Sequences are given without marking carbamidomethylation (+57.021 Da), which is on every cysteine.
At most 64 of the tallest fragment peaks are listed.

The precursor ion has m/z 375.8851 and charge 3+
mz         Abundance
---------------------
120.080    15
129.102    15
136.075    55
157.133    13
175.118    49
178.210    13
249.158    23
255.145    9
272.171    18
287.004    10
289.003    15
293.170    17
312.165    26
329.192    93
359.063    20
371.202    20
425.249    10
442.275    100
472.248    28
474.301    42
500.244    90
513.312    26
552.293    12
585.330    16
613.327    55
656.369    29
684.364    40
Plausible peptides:
1) VRDELALGPR, probability 99%
Elemental formula: C48H84N16O15 | Precursor mass error: +2.9 ppm | Matched intensity: 73% | Source protein: ABC transporter related protein (MSMEI_6542, I7FVL1)
Fragment ions: 120.080 -> b2-NH3++, 175.118 -> y1, 255.145 -> y2-NH3, 272.171 -> y2, 312.165 -> y3-NH3, 329.192 -> y3, 371.202 -> b3, 425.249 -> y4-NH3, 442.275 -> y4, 472.248 -> a4, 500.244 -> b4, 513.312 -> y5, 585.330 -> a5, 613.327 -> b5, 656.369 -> a6, 684.364 -> b6

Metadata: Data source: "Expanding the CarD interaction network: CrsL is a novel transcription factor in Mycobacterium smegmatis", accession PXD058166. Sample: Mycolicibacterium smegmatis. Protease: trypsin. Instrument: Orbitrap Fusion Lumos (fragmentation by HCD).